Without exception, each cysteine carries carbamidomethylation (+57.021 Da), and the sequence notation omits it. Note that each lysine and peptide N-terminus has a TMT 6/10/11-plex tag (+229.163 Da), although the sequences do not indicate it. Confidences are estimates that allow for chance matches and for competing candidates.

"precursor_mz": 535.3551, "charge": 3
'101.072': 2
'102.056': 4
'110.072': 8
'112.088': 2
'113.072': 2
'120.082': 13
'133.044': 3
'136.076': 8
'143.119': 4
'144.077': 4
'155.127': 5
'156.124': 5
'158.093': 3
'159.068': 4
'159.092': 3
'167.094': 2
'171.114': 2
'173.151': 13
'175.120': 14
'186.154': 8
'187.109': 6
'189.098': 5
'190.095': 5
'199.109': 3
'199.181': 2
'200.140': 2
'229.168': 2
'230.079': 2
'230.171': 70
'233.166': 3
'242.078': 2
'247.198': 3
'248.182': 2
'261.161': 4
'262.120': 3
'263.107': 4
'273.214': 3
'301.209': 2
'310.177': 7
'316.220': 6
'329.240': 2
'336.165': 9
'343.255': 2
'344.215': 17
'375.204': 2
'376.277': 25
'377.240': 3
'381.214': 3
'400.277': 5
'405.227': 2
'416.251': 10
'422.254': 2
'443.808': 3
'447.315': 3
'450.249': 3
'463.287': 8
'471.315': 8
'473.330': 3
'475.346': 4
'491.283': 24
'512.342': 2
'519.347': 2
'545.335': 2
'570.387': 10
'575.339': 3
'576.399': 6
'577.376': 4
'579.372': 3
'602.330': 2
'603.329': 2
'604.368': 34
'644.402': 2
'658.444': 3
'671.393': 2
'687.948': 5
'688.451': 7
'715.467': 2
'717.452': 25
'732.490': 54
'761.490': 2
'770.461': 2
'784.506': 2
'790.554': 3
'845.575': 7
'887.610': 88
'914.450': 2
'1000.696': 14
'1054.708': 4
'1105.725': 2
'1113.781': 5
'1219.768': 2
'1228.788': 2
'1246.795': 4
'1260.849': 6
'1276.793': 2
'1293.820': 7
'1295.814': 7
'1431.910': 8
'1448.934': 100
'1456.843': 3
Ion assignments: y(1) +K (376.28); y(3) +GK (790.55); y(4) +P (887.61); y(5) +I (1000.70); y(6) +L (1113.78); y(7) +F (1260.85); b(1) +N (344.22); b(2) +F (491.28); b(3) +L (604.37); b(4) +I (717.45); b(7) +PGK (1228.79); a(1) (316.22); a(2) (463.29); internal-PGK (512.34); F immonium (120.08); intact tag (230.17)
Peptide: NFLIPGKK
Conf.: confident, 99%
Next best: nothing close
Calculated mass: 1603.0430 Da; Mass error: +0.3 ppm; Bond coverage: 6 of 7; Source protein: Large ribosomal subunit protein bL9 (rplI, Q0K9E8); Location: 28-35; Protein's organism: Cupriavidus necator

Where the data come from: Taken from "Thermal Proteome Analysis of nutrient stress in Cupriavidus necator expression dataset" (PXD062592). The sample was prepared from Cupriavidus necator H16. Sample details: strain: H16; material: cells. Digest: trypsin. For these measurements the instrument was Q Exactive. The peak lists were processed by MaxQuant, which moves fragments of known charge to their 1+ m/z.